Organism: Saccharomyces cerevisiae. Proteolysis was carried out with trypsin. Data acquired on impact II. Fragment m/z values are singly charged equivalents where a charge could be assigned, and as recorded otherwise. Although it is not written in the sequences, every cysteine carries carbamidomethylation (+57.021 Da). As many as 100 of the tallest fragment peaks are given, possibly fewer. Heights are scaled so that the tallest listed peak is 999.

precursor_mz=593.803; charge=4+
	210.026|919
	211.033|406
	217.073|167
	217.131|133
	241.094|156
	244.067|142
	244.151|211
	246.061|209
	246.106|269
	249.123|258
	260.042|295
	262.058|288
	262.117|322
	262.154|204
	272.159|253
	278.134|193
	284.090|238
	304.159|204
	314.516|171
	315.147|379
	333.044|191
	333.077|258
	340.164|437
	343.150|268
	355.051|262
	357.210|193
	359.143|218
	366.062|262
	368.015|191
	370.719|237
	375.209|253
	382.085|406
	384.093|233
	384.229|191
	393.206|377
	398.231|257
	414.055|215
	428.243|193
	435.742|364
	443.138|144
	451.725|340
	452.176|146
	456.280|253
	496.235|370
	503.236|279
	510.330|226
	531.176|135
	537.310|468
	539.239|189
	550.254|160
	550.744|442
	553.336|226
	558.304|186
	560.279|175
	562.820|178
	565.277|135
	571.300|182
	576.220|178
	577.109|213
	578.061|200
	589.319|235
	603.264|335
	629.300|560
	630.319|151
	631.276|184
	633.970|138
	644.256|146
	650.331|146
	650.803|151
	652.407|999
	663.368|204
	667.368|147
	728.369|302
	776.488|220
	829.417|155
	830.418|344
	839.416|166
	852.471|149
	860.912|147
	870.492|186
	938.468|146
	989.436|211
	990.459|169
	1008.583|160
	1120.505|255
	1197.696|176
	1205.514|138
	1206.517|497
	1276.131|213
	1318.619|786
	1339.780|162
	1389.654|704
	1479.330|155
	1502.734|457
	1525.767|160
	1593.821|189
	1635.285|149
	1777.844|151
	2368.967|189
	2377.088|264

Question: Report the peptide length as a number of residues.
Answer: A total of 21 residues.

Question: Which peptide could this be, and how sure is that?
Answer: KDLVPVMSLALSECTVTEHSR, 99%

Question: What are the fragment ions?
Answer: 652.407 b_6, 1318.619 y_11, 1389.654 y_12, 629.300 y_5, 1502.734 y_13, 550.744 y_9-H2O^2, 435.742 b_8^2, 603.264 y_10^2, 728.369 y_6, 272.159 internal-SLA, 456.280 b_4, 553.336 b_5, 989.436 y_8, 262.154 y_2, 357.210 b_3, 870.492 b_8, 1525.767 b_14-H2O, 829.417 y_7, 650.803 y_11-H2O^2, 852.471 b_8-H2O, 860.912 y_15^2, 1205.514 y_10

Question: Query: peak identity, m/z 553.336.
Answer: m/z 553.336 is b_5: the first 5 residues (KDLVP), charge 1+.